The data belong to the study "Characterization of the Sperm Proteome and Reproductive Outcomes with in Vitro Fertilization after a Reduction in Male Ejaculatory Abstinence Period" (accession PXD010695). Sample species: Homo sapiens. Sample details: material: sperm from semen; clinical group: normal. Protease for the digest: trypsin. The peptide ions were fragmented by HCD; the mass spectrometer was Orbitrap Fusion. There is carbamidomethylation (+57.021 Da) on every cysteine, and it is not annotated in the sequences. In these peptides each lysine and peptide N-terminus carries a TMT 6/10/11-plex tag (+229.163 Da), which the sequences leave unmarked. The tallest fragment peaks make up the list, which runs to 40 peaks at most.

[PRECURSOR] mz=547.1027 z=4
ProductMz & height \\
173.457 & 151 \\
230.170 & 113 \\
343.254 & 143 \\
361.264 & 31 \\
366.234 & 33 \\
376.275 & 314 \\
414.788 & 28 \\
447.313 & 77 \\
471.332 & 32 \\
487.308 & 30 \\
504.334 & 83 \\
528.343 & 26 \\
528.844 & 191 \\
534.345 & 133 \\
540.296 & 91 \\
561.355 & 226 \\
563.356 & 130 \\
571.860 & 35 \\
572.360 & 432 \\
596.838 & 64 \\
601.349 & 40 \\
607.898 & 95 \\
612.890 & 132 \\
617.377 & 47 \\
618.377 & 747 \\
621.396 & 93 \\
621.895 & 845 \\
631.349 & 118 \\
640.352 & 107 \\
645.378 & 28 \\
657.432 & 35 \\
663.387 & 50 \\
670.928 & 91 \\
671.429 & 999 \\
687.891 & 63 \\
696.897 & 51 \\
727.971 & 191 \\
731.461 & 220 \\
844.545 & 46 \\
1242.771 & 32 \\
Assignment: KGALLDSVVILGGQK
Reliability: 99%
Formula: C91[13C]12H180N21[15N]3O26
Theoretical neutral mass: 2184.3814 Da
Mass error: +0.1 ppm
Bonds covered: 11 of 14
Protein: Calicin (CCIN, Q13939)
Protein's organism: Homo sapiens
Order taken from the database: K1-L4
Ion assignments: [(230.170, "tag ion"), (366.234, "y5 2+"), (376.275, "y1"), (414.788, "b4 2+"), (471.332, "b5 2+"), (487.308, "y2-NH3"), (504.334, "y2"), (528.844, "b6 2+"), (561.355, "y3"), (563.356, "b7-H2O 2+"), (572.360, "b7 2+"), (601.349, "y4-NH3"), (612.890, "b8-H2O 2+"), (618.377, "y4"), (621.895, "b8 2+"), (671.429, "b9 2+"), (727.971, "b10 2+"), (731.461, "y5"), (844.545, "y6"), (1242.771, "b8")]